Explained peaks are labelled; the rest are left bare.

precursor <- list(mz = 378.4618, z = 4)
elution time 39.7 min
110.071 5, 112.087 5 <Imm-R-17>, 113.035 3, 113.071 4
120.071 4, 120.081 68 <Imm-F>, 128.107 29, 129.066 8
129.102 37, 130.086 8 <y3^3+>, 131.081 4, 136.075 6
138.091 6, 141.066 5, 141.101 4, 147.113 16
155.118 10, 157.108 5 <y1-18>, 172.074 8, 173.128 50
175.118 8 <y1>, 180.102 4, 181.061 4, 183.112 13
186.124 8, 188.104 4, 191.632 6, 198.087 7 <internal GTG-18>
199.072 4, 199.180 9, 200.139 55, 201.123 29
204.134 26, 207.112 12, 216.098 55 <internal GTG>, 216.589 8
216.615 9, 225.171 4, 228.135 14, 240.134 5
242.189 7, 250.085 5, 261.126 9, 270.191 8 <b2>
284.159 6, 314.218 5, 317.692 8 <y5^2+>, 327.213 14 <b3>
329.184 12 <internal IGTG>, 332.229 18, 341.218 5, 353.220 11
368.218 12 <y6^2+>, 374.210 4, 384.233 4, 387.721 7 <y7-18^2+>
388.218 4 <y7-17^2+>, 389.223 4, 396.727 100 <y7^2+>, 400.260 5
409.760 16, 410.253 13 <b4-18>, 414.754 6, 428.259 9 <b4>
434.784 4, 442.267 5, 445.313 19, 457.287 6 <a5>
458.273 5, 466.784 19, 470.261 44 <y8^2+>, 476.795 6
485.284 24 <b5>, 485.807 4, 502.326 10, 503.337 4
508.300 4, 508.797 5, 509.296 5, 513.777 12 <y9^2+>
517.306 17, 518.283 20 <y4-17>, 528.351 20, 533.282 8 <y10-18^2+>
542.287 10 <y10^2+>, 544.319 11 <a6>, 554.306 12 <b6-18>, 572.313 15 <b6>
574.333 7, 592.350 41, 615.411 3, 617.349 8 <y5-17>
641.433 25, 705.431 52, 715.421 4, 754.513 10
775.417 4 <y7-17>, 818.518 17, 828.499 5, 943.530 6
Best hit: RIGTGSFGTVFRGR (near certain, 99%)
Formula: C66H107N23O18
Intensity explained: 39%
Protein: Serine/threonine-protein kinase A-Raf (Araf, P04627)
Species: Mus musculus
Observed mass: 1509.818 Da
Stretches of unproven order: R1-I2, V10-F11, R12-G13
Apparently also in the isolation window: VTNILM(+15.99)LKGK (3+), giving y1 147.113, b2 201.123, y2 204.134, y3 332.229, y4 445.313, y5 592.350, y6 705.431, y7 818.518

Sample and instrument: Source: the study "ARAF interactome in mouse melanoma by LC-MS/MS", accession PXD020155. This sample is of Mus musculus origin. Recorded for this sample: strain: NRAS-mutated mouse melanoma cells; material: cultured melanoma cells; medium: HAM F-12 with 10% fetal bovine serum; extract: anti-ARAF immunoprecipitation, on-bead tryptic digest. Proteins were digested with trypsin. Fragment spectra were generated by HCD and measured on Q Exactive HF-X.